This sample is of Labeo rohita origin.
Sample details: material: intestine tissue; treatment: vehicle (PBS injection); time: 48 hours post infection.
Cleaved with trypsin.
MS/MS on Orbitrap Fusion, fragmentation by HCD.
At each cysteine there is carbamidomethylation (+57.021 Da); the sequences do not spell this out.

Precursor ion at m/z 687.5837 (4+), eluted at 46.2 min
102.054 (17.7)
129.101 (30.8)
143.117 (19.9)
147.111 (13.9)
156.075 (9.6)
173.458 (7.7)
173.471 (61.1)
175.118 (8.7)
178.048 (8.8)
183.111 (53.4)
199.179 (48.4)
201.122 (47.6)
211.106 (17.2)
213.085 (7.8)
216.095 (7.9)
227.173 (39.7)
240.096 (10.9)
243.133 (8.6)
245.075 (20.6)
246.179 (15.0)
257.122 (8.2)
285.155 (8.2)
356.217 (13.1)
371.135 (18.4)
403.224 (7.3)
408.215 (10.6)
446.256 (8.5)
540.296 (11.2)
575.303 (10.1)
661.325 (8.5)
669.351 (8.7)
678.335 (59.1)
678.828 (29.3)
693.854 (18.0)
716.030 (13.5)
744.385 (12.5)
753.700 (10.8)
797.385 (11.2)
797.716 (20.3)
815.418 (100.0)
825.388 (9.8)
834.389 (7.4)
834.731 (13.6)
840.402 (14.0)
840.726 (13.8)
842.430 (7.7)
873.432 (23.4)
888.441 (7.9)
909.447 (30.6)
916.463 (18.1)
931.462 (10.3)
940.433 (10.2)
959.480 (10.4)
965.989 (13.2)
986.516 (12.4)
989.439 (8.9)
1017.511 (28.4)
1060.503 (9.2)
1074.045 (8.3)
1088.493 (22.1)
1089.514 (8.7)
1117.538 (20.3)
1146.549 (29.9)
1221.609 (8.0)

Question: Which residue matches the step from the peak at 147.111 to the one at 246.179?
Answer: The gap amounts to 99.068; the matching residue is valine (V) at residue mass 99.068.

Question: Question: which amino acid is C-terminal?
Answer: K = lysine.

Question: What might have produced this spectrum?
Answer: EVEDESQISSKEPTKEDQIEAEVK
P(correct): 99%

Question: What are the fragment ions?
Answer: 201.122 [a_2+] | 129.101 [y_1-H2O+] | 909.447 [y_16++] | 873.432 [y_23+++] | 797.716 [y_21+++ isotope] | 693.854 [y_12++] | 102.054 [a_1+] | 211.106 [b_2-H2O+] | 246.179 [y_2+] | 840.402 [y_22+++] | 147.111 [y_1+] | 716.030 [y_19+++] | 965.989 [y_17++] | 797.385 [y_21+++] | 931.462 [y_8+] | 575.303 [y_5+] | 1060.503 [y_9+] | 446.256 [y_4+]
Probable second peptide in the scan: LLETTPGSGQELK, 2+, precursor 686.87. Ions: 227.173 [b_2+] | 356.217 [b_3+] | 815.418 [y_8+] | 916.463 [y_9+] | 1017.511 [y_10+] | 1146.549 [y_11+]